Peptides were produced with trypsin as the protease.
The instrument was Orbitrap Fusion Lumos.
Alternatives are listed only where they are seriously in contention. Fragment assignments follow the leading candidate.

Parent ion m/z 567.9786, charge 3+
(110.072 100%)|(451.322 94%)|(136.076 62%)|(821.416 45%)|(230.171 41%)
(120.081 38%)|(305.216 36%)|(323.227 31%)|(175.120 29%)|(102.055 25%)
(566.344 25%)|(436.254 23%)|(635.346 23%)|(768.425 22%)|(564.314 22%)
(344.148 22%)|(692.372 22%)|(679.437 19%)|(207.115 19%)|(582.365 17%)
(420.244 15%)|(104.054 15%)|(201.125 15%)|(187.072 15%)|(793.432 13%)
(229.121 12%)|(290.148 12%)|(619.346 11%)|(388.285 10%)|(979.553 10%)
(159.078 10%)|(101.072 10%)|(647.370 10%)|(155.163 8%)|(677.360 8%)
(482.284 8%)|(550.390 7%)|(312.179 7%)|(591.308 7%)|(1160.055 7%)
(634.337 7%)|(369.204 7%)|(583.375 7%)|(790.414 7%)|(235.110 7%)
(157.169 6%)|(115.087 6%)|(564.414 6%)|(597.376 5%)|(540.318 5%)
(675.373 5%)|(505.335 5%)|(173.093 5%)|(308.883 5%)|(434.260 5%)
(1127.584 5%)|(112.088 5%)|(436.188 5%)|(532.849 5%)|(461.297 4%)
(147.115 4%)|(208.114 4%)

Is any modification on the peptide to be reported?
Yes. Modification list: a TMTpro tag on the N-terminus and a TMTpro tag on K10.

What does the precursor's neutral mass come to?
The neutral mass is 1700.914 Da, from (m/z − 1.00728) × 3.

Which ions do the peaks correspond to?
- 451.322: y1
- 582.365: y2
- 768.425: y4
- 436.254: b1
- 564.314: b2
- 635.346: b3
- 692.372: b4
- 821.416: b5
- 101.072: Imm-Q
- 102.055: Imm-E
- 104.054: Imm-M
- 305.216: intact tag

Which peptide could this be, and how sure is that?
[TMTpro]-MQAGEIGEMK[TMTpro]
Estimated probability: 99%
Lower-ranked matches: -

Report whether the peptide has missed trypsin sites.
Zero.

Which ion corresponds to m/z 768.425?
The ion at m/z 768.425 is y4, corresponding to the last 4 residues (GEMK), charge 1+.